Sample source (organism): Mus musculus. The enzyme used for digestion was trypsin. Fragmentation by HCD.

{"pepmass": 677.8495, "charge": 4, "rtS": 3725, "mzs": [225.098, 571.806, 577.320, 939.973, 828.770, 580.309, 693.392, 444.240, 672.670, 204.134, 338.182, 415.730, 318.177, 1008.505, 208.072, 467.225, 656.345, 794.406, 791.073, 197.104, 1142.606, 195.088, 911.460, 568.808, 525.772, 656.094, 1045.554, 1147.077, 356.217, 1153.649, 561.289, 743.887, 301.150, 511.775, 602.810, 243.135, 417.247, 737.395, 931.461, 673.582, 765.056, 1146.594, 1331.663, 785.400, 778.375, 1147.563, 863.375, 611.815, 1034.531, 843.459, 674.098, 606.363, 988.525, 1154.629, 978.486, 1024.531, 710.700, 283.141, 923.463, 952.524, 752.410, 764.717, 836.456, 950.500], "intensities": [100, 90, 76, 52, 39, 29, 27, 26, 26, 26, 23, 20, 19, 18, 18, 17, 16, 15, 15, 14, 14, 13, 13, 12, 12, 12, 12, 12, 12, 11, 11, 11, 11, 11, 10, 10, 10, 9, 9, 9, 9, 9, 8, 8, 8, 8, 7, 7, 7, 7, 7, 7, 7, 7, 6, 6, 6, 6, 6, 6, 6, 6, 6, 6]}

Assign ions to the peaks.
204.134,y2
318.177,y3
417.247,y4
843.459,y8
577.320,y11++
743.887,y14++
794.406,y15++
911.460,y17++
939.973,y18++
1008.505,y19++
672.670,y19+++
791.073,y22+++
828.770,y23+++
656.094,y24++++
225.098,b2
338.182,b3
467.225,b4
580.309,b5
693.392,b6
415.730,b7++
444.240,b8++
525.772,b9++
561.289,b10++
611.815,b11++
778.375,b14++
764.717,b21+++
301.150,y3-NH3
568.808,y11-NH3++
785.400,y15-H2O++
931.461,y18-NH3++
602.810,b11-H2O++
197.104,a2
195.088,int HG
243.135,int IE
356.217,int IEI
656.345,y24++++ 13C
765.056,b21+++ 13C

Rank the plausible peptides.
SHIEIIHGYATFADGPRPTVEVNGK - 0.99